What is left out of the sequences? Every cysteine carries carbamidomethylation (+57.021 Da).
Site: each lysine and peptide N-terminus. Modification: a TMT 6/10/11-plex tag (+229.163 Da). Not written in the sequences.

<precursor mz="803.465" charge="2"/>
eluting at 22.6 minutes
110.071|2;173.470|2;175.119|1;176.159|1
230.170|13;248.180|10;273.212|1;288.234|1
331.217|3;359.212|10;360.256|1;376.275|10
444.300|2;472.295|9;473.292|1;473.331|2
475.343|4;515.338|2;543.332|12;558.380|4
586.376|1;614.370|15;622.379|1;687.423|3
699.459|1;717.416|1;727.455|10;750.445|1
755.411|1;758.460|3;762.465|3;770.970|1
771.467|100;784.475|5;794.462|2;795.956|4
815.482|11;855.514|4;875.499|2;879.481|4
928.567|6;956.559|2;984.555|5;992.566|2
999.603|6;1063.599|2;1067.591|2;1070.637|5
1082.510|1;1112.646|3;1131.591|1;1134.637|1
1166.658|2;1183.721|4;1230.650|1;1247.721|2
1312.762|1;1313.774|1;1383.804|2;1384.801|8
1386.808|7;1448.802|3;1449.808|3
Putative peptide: ELAALGAEM[Oxidation]VK
ID confidence: 99%
Molecular formula: C65[13C]8H126N14[15N]2O21S
Share of listed intensity explained: 81%
Bond coverage: 10 of 10
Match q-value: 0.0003
Protein match: NmrA-like domain-containing protein (CTHT_0072310, G0SFV9)
Position in protein: 52-62
Stretches of unproven order: none
Annotation:
110.071|2 <?>;173.470|2 <?>;175.119|1 <?>;176.159|1 <?>
230.170|13 <cleaved tag>;248.180|10 <?>;273.212|1 <?>;288.234|1 <?>
331.217|3 <a1>;359.212|10 <b1>;360.256|1 <?>;376.275|10 <y1>
444.300|2 <a2>;472.295|9 <b2>;473.292|1 <?>;473.331|2 <?>
475.343|4 <y2>;515.338|2 <a3>;543.332|12 <b3>;558.380|4 <y3-CH4SO>
586.376|1 <a4>;614.370|15 <b4>;622.379|1 <y3>;687.423|3 <y4-CH4SO>
699.459|1 <a5>;717.416|1 <?>;727.455|10 <b5>;750.445|1 <?>
755.411|1 <?>;758.460|3 <y5-CH4SO>;762.465|3 <?>;770.970|1 <?>
771.467|100 <precursor-CH4SO²⁺>;784.475|5 <b6>;794.462|2 <precursor-H2O²⁺>;795.956|4 <?>
815.482|11 <y6-CH4SO>;855.514|4 <b7>;875.499|2 <?>;879.481|4 <y6>
928.567|6 <y7-CH4SO>;956.559|2 <a8>;984.555|5 <b8>;992.566|2 <y7>
999.603|6 <y8-CH4SO>;1063.599|2 <y8>;1067.591|2 <b9-CH4SO>;1070.637|5 <y9-CH4SO>
1082.510|1 <?>;1112.646|3 <?>;1131.591|1 <b9>;1134.637|1 <y9>
1166.658|2 <b10-CH4SO>;1183.721|4 <y10-CH4SO>;1230.650|1 <b10>;1247.721|2 <y10>
1312.762|1 <?>;1313.774|1 <?>;1383.804|2 <?>;1384.801|8 <?>
1386.808|7 <?>;1448.802|3 <?>;1449.808|3 <?>

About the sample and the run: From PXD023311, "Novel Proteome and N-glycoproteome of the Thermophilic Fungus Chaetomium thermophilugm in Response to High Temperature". organism=Thermochaetoides thermophila. Recorded for this sample: strain: CGMCC 3.17990; material: mycelium; medium: CCM medium; time: 3 days growth; temperature: 30, 50 and 55 °C mixed in one TMT set; fraction: 17. The protease here was trypsin. The peptide ions were fragmented by HCD; the mass spectrometer was Q Exactive Plus.